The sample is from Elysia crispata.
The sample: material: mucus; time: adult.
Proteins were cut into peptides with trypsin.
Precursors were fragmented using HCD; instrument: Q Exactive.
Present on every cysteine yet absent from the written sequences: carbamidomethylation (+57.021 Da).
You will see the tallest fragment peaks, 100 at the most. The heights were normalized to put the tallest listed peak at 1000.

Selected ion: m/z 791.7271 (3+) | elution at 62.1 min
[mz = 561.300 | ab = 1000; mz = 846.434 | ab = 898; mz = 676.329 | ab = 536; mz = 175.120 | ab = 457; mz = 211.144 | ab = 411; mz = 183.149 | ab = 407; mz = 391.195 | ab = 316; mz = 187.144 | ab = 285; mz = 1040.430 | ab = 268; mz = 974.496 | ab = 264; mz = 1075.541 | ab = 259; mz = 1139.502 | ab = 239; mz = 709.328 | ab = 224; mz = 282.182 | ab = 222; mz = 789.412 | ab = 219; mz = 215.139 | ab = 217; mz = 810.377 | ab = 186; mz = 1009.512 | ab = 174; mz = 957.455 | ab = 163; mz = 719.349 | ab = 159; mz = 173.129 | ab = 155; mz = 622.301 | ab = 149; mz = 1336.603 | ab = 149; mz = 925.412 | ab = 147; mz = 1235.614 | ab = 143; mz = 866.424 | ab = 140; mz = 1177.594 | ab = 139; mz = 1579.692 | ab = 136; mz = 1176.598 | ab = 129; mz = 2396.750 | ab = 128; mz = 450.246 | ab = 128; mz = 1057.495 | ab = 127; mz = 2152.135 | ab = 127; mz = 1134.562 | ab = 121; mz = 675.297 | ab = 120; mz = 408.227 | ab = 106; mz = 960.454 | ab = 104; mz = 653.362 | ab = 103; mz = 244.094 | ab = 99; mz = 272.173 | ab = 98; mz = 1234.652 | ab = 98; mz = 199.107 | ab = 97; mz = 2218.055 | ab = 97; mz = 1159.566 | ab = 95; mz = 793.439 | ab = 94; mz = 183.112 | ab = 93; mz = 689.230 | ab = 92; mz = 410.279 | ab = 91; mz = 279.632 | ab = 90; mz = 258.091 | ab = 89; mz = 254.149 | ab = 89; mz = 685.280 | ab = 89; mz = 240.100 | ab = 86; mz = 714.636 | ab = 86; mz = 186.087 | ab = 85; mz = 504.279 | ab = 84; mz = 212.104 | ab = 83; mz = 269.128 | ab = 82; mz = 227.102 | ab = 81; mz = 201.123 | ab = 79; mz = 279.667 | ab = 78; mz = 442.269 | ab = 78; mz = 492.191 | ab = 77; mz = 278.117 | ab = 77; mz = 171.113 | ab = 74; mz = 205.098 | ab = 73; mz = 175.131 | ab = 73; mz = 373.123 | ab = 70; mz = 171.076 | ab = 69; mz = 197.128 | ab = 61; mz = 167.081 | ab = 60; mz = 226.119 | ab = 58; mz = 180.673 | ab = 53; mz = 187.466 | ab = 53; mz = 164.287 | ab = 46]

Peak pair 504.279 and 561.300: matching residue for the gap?
gap=57.021; residue=glycine (G); residue mass=57.021

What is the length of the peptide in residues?
23 residues long.

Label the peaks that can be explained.
- 175.12: y(1) +R
- 391.20: y(3) +SE
- 504.28: y(4) +L
- 561.30: y(5) +G
- 676.33: y(6) +D
- 789.41: y(7) +L
- 846.43: y(8) +G
- 974.50: y(9) +Q
- 1075.54: y(10) +T
- 1176.60: y(11) +T
- 1579.69: y(14) +NEC
- 1159.57: y(11)-NH3
- 282.18: int PLA
- 1177.59: y(11) isotope

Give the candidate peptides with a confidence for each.
GVVPLAGSINECTTQGLDGLSER - 99%

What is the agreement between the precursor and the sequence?
Compared with the calculated m/z (791.7287), the error amounts to -2.0 ppm.

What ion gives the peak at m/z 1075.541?
Peak at m/z 1075.541, assigned y(10): the last 10 residues (TQGLDGLSER), charge 1+.